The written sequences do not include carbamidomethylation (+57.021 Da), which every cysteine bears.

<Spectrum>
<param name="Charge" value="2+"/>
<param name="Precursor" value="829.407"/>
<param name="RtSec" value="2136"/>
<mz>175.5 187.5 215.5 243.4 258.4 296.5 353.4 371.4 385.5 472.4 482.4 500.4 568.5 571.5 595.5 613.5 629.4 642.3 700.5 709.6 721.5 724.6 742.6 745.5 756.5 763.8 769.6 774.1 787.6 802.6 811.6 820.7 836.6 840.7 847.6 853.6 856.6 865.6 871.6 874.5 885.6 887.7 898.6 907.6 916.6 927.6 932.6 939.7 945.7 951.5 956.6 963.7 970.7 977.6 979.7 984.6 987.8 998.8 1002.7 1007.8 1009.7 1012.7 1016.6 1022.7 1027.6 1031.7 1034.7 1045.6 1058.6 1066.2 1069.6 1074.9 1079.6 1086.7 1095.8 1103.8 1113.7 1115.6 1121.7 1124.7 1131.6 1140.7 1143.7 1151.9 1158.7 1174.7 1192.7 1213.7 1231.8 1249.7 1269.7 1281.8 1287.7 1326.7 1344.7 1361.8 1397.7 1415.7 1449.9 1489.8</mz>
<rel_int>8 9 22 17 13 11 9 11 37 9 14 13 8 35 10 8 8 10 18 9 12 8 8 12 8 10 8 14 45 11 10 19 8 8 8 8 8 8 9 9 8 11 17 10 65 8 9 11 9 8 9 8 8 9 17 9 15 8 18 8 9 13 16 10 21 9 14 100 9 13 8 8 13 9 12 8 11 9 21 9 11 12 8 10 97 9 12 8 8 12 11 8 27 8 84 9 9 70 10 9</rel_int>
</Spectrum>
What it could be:
* ELAGELEESEWPIR, probability 0.99
Molecular formula: C73H112N18O26
Theoretical neutral mass: 1656.7995 Da
Explained intensity: 52%
Bond coverage: 10 of 13
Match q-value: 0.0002
Stretches of unproven order: E1-L2, P12-R14
What each peak is:
b4-H2O+ 353.4
b4+ 371.4
y3+ 385.5
a5+ 472.4
b5-H2O+ 482.4
b5+ 500.4
y4+ 571.5
b6-H2O+ 595.5
b6+ 613.5
y5+ 700.5
b7-H2O+ 724.6
b7+ 742.6
y6-H2O+ 769.6
y6+ 787.6
precursor-H2O++ 820.7
b8-H2O+ 853.6
b8+ 871.6
y7-H2O+ 898.6
y7+ 916.6
y8-H2O+ 1027.6
y8+ 1045.6
b10-H2O+ 1069.6
y9-H2O+ 1140.7
y9+ 1158.7
y10-H2O+ 1269.7
y10+ 1287.7
y11-H2O+ 1326.7
y11+ 1344.7
y12-H2O+ 1397.7
y12+ 1415.7

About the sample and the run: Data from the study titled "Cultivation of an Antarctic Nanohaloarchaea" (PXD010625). Digestion protease: trypsin. The instrument was Orbitrap Fusion Lumos. Expect fragment mass errors of up to 0.5 m/z.